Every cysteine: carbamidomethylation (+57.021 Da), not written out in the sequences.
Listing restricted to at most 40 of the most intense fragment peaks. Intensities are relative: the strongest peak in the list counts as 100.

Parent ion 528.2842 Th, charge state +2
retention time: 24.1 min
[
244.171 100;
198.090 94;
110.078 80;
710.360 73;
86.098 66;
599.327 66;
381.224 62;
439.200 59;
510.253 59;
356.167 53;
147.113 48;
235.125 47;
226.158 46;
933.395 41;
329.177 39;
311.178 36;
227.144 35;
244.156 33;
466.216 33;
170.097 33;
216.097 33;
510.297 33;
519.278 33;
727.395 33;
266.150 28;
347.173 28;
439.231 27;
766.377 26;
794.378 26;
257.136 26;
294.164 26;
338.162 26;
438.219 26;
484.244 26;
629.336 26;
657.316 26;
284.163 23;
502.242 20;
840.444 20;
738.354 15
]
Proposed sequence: QSIQAFHPK
Match probability: 98%
Modifications: none | Theoretical neutral mass: 1054.5560 Da | Error: -2.0 ppm | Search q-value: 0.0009 | Stretches of unproven order: Q1-S2, A5-F6, H7-P8
Labelled peaks:
- imm. L/I, 86.098
- y1+, 147.113
- b2-H2O+, 198.090
- b2+, 216.097
- b3+, 329.177
- y3+, 381.224
- b4-H2O+, 439.231
- precursor-H2O++, 519.278
- y5+, 599.327
- y6-NH3+, 710.360
- y6+, 727.395

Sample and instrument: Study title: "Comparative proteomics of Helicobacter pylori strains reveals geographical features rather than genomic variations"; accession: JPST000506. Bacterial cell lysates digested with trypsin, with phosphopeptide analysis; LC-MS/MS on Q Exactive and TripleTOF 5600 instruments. The digest was prepared with trypsin.